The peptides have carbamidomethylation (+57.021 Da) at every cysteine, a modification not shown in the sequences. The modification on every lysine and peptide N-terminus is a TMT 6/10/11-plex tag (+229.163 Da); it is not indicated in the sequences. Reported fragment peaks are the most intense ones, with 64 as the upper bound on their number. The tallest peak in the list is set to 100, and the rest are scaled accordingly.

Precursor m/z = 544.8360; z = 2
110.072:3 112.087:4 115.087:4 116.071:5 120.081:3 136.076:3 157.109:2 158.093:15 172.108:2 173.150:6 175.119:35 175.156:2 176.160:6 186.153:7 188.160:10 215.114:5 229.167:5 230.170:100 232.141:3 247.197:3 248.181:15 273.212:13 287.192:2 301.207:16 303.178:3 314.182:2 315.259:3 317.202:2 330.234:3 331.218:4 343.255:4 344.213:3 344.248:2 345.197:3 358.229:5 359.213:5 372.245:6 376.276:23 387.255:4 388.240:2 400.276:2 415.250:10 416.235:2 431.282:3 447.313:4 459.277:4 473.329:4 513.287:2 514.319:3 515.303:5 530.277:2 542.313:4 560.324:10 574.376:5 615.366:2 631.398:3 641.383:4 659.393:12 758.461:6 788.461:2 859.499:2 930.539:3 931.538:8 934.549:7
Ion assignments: 112.09: R-NH3 immonium, 157.11: y_1-H2O, 158.09: y_1-NH3, 175.12: y_1, 215.11: y_2-NH3, 230.17: whole tag, 232.14: y_2, 273.21: a_1, 301.21: b_1, 314.18: y_3-NH3, 344.25: a_2, 359.21: y_7²⁺, 372.25: b_2, 431.28: a_3, 459.28: b_3, 542.31: b_4-H2O, 560.32: b_4, 631.40: a_5, 641.38: b_5-H2O, 659.39: b_5, 758.46: b_6, 788.46: y_8
Proposed peptide: AASTVVVGR, probability 99%
Theoretical neutral mass: 1087.6552 Da
Precursor error: +2.0 ppm
Bond coverage: 8 of 8
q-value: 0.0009
Order not shown by the fragments: none

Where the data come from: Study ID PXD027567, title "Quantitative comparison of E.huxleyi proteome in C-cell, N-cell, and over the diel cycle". Organism: Emiliania huxleyi. Enzyme: trypsin. The spectra come from Q Exactive HF, and fragmentation was by HCD.